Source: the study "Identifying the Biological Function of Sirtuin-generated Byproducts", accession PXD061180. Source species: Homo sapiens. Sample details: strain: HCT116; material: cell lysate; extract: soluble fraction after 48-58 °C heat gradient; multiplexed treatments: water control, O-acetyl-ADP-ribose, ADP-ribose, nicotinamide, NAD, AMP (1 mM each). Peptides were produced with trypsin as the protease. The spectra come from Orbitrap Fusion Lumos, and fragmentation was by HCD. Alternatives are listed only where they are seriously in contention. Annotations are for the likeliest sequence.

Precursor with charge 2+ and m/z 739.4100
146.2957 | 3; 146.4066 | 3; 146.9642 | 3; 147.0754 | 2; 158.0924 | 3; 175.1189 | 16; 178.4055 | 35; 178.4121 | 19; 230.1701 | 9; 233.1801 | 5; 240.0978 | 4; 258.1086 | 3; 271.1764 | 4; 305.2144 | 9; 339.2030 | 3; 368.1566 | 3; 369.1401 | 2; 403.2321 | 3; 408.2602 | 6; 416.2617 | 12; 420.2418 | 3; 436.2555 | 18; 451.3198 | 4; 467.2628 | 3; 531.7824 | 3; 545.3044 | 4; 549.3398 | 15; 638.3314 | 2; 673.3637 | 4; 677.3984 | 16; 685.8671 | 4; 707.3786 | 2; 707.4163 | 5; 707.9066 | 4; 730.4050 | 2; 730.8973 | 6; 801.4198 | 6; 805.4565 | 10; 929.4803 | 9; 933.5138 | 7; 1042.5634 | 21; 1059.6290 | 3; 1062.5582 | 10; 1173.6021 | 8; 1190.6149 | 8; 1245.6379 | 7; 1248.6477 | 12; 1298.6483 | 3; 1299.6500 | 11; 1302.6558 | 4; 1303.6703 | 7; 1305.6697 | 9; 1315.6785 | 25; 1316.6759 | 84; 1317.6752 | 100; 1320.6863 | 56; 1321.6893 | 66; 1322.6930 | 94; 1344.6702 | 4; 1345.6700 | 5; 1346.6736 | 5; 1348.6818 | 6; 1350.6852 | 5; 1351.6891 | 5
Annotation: 158.0924 y1-NH3, 175.1189 y1, 271.1764 y2-NH3, 305.2144 tag ion, 408.2602 a1, 416.2617 y3, 436.2555 b1, 545.3044 y4, 549.3398 b2, 673.3637 y5, 677.3984 b3, 730.4050 prec-H2O²⁺, 730.8973 prec-NH3²⁺, 801.4198 y6, 805.4565 b4, 929.4803 y7, 933.5138 b5, 1042.5634 y8, 1062.5582 b6, 1190.6149 b7
Peptide: [TMTpro]-MLQQQEQLR [firm]
PTMs: a TMTpro tag on the N-terminus | Calculated mass: 1476.8043 Da | Share of listed intensity explained: 23% | Cleavages seen: 8 of 8 | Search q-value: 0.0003 | Protein match: Pericentriolar material 1 protein (PCM1, Q15154) | Observed mass: 1476.805 Da